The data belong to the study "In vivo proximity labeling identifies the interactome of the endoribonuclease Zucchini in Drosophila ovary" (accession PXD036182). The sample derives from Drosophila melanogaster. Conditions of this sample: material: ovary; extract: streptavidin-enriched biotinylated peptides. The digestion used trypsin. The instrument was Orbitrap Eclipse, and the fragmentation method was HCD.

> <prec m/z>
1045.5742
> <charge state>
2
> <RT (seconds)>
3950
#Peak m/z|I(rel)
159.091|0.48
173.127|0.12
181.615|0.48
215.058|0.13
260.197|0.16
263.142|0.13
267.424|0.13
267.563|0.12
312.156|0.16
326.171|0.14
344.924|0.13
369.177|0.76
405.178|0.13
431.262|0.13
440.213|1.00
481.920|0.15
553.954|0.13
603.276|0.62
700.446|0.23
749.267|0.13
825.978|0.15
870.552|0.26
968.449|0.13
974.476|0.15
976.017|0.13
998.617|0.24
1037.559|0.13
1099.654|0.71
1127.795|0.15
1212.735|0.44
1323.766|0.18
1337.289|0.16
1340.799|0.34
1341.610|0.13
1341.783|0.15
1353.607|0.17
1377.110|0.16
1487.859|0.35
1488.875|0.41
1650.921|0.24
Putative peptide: [-17.0265]-QSLGAYFQLTQAVRLGNLK
Estimated confidence: 99%
Modified residues: cyclisation to pyroglutamate on the N-terminus | Molecular formula: C95H152N26O27 | Calculated monoisotopic mass: 2089.1320 Da | Matched intensity: 60% | Bond coverage: 12 of 18 | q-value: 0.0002 | Precursor neutral mass: 2089.134 Da | Stretches of unproven order: Q1-L3, A12-V13, R14-L15, G16-N17, L18-K19
Annotated peaks: 440.213 [b5] | 369.177 [b4] | 1099.654 [y10] | 603.276 [b6] | 1212.735 [y11] | 1487.859 [y13] | 1340.799 [y12] | 870.552 [y8] | 998.617 [y9] | 1650.921 [y14] | 700.446 [y6] | 1323.766 [y12-NH3] | 312.156 [b3] | 260.197 [y2] | 825.978 [y14++] | 974.476 [b9-NH3] | 431.262 [y4]